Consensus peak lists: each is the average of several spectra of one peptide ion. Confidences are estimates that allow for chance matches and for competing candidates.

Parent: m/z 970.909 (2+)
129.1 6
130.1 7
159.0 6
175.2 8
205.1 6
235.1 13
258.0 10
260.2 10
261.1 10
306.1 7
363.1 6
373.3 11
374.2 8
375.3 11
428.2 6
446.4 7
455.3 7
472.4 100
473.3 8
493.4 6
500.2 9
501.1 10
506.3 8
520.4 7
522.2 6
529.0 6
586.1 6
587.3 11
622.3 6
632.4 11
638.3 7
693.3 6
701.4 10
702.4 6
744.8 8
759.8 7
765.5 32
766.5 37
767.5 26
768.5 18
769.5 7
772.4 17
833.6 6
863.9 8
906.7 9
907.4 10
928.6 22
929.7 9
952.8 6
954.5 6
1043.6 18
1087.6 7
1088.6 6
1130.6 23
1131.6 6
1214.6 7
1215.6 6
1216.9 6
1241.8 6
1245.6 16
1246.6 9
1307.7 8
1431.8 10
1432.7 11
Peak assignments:
  175.2 y1 +R
  375.3 y3 +SL
  472.4 y4 +P
  587.3 y5 +D
  701.4 y6 +N
  772.4 y7 +A
  928.6 y9 +GV
  1043.6 y10 +N[Deamidated]
  1130.6 y11 +S
  1245.6 y12 +D
  1431.8 y13 +W
  235.1 b2 +M[Oxidation]S
  306.1 b3 +A
  363.1 b4 +G
  455.3 y4-NH3
  159.0 imm. W
  473.3 y4 iso1
  702.4 y6 iso1
  929.7 y9 iso1
  1131.6 y11 iso1
  1246.6 y12 iso1
  1432.7 y13 iso1
Candidates:
* M[Oxidation]SAGM[Oxidation]WDSN[Deamidated]GVANDPSLR	98%
PTMs: oxidation on M1, oxidation on M5 and deamidation on N9
Formula: C78H121N23O31S2
Calculated mass: 1939.8040 Da
Bonds covered: 14 of 17
Order taken from the database: M1-S2, G10-V11, S16-L17

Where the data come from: The specimen is from Zea mays. Fragmentation used: HCD. The fragment scans are low resolution (about ±0.5 m/z).